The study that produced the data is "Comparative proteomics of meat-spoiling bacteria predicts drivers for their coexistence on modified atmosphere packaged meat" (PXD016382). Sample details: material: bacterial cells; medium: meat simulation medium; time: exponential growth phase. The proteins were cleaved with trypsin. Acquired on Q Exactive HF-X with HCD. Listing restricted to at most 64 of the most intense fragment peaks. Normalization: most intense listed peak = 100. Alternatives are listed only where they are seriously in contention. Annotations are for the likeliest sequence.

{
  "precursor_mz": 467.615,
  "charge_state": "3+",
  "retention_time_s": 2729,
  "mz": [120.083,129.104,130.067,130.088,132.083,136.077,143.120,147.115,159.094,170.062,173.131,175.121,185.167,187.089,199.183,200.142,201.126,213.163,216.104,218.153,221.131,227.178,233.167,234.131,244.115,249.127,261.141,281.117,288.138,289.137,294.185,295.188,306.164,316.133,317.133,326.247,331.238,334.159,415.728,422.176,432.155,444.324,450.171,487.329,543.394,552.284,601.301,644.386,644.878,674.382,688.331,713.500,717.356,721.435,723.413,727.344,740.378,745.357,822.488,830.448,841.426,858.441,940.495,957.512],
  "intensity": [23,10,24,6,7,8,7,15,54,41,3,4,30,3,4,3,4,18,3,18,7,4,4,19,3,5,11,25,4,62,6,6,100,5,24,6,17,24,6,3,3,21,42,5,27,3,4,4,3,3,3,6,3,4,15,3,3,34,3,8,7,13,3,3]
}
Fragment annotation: 147.115 = y1 +K, 218.153 = y2 +A, 331.238 = y3 +L, 444.324 = y4 +L, 543.394 = y5 +V, 713.500 = y7 +GI, 601.301 = b5, 688.331 = b6 +S, 745.357 = b7 +G, 858.441 = b8 +I, 957.512 = b9 +V, 129.104 = y1-H2O, 130.088 = y1-NH3, 200.142 = y2-H2O, 727.344 = b7-H2O, 201.126 = a2, 830.448 = a8, 326.247 = internal-IVL
Putative IDs:
* LDRDTSGIVLLAK	firm
Cleavages seen: 8 of 12; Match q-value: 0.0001; Precursor neutral mass: 1399.823 Da; Order not fixed by the main ion series: L1-T5